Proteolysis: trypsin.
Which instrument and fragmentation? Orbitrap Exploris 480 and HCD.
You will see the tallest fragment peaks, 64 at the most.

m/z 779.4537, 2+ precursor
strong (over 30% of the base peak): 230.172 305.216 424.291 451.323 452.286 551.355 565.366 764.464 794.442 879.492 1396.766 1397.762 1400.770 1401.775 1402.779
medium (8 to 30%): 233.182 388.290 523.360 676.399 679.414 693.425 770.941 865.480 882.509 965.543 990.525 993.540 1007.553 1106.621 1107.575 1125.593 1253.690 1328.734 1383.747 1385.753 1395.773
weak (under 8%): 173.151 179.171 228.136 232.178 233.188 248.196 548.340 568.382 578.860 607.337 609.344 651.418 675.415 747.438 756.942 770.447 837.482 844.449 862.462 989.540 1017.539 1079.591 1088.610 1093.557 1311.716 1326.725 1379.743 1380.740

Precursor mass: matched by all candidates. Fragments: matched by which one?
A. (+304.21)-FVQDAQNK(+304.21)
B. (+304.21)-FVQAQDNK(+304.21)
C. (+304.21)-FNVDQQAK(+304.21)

The answer is A, (+304.21)-FVQDAQNK(+304.21). The b and y ion matches total 14 for A, 10 for B and 4 for C.

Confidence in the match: 0.99
Matched peaks: int VQ at 228.136; cleaved tag at 305.216; a1 at 424.291; y1 at 451.323; b1 at 452.286; a2 at 523.360; y2-NH3 at 548.340; b2 at 551.355; y2 at 565.366; a3 at 651.418; y3-H2O at 675.415; y3-NH3 at 676.399; b3 at 679.414; y3 at 693.425; y4-NH3 at 747.438; y4 at 764.464; precursor-H2O(2+) at 770.447; precursor-NH3(2+) at 770.941; b4 at 794.442; a5 at 837.482; y5-NH3 at 862.462; b5 at 865.480; y5 at 879.492; a6 at 965.543; y6-H2O at 989.540; y6-NH3 at 990.525; b6 at 993.540; y6 at 1007.553; a7 at 1079.591; y7-H2O at 1088.610; y7 at 1106.621; b7 at 1107.575